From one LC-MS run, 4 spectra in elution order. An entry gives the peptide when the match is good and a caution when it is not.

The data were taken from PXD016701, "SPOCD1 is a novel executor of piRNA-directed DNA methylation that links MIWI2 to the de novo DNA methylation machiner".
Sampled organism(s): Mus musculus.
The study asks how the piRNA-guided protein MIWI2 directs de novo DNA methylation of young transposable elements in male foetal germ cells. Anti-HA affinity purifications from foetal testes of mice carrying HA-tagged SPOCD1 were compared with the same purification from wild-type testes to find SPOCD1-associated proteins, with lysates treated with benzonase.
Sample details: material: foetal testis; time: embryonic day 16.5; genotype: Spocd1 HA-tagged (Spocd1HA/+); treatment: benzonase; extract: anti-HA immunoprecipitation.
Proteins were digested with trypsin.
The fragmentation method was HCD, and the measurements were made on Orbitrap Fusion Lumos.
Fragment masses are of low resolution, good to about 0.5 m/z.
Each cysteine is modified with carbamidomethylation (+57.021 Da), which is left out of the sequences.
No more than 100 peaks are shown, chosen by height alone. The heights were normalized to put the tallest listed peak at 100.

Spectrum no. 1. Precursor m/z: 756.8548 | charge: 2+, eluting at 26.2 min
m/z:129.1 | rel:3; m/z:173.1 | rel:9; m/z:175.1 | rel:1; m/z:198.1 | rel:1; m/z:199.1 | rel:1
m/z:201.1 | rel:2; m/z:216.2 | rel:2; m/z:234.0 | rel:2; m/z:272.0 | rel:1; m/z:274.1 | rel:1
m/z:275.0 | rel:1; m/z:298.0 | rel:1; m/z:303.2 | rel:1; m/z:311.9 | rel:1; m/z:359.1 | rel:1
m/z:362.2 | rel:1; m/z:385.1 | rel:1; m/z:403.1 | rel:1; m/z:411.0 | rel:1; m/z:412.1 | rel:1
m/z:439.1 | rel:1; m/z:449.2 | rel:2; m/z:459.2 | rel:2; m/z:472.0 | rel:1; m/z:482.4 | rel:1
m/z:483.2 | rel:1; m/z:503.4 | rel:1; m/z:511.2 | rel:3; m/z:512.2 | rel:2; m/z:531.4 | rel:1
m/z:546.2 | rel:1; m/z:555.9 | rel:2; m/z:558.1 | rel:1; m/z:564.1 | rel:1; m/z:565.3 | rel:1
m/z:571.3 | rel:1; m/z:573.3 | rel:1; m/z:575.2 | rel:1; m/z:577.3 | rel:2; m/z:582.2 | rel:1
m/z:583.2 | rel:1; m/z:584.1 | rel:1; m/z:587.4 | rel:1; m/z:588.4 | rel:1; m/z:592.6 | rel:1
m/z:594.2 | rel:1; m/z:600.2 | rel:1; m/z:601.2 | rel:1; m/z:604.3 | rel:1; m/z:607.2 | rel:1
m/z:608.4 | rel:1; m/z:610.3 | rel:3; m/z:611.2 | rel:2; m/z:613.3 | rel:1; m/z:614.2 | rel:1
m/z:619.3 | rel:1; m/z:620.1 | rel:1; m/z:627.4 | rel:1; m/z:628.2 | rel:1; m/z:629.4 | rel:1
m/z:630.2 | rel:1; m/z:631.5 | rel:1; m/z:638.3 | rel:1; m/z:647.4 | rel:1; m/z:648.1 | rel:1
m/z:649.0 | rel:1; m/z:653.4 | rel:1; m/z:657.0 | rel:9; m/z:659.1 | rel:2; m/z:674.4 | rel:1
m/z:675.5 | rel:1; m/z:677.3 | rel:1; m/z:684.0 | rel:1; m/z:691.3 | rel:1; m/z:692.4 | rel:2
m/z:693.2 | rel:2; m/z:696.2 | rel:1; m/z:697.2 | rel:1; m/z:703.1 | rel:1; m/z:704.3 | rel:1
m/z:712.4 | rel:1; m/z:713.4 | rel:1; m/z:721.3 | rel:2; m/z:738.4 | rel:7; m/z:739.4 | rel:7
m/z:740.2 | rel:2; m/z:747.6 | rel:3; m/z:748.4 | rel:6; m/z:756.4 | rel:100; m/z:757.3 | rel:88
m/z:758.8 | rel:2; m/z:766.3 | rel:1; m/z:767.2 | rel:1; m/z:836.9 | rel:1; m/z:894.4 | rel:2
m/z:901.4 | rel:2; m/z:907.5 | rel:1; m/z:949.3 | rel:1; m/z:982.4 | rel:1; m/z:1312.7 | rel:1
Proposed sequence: no confident match

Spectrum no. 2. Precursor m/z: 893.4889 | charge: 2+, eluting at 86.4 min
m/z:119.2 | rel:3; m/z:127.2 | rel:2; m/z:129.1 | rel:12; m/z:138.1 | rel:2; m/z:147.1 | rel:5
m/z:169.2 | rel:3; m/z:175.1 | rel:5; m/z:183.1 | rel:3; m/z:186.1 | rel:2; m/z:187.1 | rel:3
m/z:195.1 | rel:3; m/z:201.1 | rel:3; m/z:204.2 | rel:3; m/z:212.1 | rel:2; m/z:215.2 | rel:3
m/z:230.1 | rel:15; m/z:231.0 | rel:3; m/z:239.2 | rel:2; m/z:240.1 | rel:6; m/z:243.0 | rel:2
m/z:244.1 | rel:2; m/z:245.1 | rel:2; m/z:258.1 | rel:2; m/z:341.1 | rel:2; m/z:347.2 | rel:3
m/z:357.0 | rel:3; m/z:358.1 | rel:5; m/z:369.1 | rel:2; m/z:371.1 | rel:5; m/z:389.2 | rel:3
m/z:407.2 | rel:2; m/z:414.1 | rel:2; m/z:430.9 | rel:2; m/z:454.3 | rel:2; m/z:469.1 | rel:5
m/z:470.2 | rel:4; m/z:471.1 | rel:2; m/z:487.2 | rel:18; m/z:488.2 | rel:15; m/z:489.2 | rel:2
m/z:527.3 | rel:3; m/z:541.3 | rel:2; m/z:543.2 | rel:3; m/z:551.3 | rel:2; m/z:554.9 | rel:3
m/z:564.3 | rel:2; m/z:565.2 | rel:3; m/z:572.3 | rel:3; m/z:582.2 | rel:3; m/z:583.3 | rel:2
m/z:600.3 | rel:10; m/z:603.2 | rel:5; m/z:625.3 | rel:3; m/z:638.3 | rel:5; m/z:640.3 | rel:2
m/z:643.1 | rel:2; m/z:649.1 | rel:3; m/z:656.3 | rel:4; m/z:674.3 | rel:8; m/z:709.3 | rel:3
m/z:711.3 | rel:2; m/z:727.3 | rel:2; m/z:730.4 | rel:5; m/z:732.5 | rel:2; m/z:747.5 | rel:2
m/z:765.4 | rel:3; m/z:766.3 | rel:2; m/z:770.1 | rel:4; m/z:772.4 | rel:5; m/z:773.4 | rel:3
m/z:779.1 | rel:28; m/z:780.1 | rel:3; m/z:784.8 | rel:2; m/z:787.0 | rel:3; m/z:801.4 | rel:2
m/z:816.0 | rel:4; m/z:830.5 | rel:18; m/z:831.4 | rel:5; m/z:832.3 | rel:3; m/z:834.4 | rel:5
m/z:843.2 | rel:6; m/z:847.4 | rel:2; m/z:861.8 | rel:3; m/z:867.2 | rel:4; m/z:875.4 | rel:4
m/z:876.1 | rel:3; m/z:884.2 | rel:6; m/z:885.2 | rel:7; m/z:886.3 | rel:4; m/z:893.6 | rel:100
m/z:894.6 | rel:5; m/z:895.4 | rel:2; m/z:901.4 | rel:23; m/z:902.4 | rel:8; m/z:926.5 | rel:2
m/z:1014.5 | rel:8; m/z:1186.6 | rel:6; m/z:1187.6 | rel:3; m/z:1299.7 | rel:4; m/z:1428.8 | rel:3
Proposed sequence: TQKEIGDIAGVADVTIR
Confidence in the match: confident, 99%
Other possibilities: n/a
Precursor mass error: +0.0 ppm | Organism: Mus musculus | Order not fixed by the main ion series: T1-Q2, D13-V14, T15-I16
Fragment ions:
175.1: y1
389.2: y3
603.2: y5
674.3: y6
773.4: y7
830.5: y8
901.4: y9
1014.5: y10
565.2: y11^2
1186.6: y12
1299.7: y13
1428.8: y14
779.1: y15^2
230.1: b2
358.1: b3
487.2: b4
600.3: b5
772.4: b7
656.3: y6-H2O
212.1: b2-H2O
341.1: b3-NH3
469.1: b4-H2O
582.2: b5-H2O
640.3: b6-NH3
572.3: a5
831.4: y8 M+1
902.4: y9 M+1
1187.6: y12 M+1

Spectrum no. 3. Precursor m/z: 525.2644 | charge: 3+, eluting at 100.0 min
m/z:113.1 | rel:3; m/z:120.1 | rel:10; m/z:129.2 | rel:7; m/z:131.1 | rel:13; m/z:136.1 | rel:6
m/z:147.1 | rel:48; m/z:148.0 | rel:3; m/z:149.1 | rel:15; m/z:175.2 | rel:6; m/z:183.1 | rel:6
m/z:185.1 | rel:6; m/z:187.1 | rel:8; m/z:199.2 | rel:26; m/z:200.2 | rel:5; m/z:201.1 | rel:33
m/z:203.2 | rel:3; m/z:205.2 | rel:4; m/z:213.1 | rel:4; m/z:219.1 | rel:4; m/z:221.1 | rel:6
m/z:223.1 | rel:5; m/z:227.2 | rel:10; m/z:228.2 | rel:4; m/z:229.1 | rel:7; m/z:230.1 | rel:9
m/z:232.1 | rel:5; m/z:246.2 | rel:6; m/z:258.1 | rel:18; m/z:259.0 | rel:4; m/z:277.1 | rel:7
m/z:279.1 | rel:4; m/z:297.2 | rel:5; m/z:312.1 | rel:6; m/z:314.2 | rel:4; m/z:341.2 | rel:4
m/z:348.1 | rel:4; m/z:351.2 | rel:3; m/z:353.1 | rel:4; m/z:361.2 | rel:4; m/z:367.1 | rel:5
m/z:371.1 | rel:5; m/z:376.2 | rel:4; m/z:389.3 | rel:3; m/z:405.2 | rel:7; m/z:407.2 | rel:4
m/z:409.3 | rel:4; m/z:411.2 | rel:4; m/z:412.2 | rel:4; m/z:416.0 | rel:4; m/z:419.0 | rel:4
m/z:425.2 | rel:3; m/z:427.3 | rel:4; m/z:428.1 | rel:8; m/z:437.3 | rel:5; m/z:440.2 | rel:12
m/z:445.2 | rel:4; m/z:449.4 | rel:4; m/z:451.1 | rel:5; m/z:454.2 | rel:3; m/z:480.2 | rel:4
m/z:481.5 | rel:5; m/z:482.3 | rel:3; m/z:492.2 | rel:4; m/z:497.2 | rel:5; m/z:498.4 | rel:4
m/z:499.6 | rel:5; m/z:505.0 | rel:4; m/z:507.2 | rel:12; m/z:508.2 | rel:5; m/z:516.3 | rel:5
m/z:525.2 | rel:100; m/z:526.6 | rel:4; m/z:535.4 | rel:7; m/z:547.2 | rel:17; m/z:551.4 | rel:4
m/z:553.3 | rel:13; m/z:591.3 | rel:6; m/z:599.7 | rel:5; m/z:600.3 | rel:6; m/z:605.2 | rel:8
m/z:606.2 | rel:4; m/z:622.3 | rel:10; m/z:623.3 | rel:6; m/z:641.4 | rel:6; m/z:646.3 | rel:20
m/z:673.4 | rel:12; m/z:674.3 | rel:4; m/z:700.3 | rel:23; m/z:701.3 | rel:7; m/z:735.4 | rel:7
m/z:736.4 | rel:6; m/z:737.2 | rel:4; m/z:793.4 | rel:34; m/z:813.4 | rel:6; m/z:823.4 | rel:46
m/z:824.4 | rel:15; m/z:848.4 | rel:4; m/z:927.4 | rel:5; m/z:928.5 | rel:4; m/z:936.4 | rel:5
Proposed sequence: DLM(+15.99)EAANIFLQHR
Confidence in the match: confident, 99%
Other possibilities: n/a
Precursor mass error: -0.3 ppm | Organism: Mus musculus | Order not fixed by the main ion series: D1-L2, E4-A6
Fragment ions:
175.2: y1
312.1: y2
440.2: y3
553.3: y4
700.3: y5
813.4: y6
407.2: y6^2
927.4: y7
673.4: y11^2
229.1: b2
376.2: b3
201.1: a2
348.1: a3
120.1: imm F
701.3: y5 M+1

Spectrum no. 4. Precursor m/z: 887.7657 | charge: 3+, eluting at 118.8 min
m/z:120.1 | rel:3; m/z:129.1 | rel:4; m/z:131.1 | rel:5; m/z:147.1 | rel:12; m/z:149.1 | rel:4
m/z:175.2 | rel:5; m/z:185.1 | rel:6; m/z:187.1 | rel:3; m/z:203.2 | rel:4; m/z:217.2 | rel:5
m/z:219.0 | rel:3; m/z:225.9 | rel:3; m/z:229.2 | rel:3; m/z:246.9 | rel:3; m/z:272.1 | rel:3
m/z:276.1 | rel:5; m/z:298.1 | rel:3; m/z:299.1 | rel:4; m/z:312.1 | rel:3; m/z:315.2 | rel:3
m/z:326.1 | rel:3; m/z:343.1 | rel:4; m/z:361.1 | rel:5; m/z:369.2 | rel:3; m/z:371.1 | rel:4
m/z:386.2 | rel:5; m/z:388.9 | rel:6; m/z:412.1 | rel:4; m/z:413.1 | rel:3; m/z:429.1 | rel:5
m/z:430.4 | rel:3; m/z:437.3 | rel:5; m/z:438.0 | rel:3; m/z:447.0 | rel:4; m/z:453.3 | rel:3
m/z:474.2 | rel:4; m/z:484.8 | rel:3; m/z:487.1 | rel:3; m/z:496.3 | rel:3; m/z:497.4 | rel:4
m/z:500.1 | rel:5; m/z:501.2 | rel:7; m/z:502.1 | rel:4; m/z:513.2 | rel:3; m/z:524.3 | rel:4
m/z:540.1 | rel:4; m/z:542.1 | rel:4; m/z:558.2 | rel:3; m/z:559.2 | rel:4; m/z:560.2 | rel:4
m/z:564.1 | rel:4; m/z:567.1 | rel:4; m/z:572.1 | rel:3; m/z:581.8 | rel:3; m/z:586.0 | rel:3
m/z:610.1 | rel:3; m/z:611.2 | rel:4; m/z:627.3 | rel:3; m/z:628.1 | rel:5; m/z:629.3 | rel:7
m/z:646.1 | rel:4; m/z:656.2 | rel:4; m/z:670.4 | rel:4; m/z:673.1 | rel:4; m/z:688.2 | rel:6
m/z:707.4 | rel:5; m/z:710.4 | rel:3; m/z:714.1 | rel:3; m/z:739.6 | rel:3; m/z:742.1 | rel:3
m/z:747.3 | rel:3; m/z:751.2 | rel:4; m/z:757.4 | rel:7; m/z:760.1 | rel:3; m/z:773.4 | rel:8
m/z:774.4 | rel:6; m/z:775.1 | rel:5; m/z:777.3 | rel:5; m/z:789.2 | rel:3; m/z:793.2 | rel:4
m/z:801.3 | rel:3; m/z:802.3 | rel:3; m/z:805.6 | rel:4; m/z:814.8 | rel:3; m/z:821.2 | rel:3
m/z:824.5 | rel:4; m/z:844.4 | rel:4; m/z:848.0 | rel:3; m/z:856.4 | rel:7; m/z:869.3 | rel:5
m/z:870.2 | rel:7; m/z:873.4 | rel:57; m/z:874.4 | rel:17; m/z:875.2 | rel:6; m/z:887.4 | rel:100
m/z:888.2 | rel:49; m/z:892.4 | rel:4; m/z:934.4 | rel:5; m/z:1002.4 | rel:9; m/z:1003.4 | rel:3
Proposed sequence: TEDTLQMDVQSPSNLEPFQNVLR
Confidence in the match: confident, 99%
Other possibilities: n/a
Precursor mass error: +0.0 ppm | Organism: Mus musculus | Order not fixed by the main ion series: T1-T4, M7-V9, Q10-S11, P12-L15, N20-R23
Fragment ions:
501.2: y4
629.3: y5
388.9: y6^2
873.4: y7
437.3: y7^2
1002.4: y8
707.4: y12^2
814.8: y14^2
447.0: b4
560.2: b5
688.2: b6
369.2: y3-H2O
611.2: y5-H2O
856.4: y7-NH3
429.1: b4-H2O
542.1: b5-H2O
874.4: y7 M+1
1003.4: y8 M+1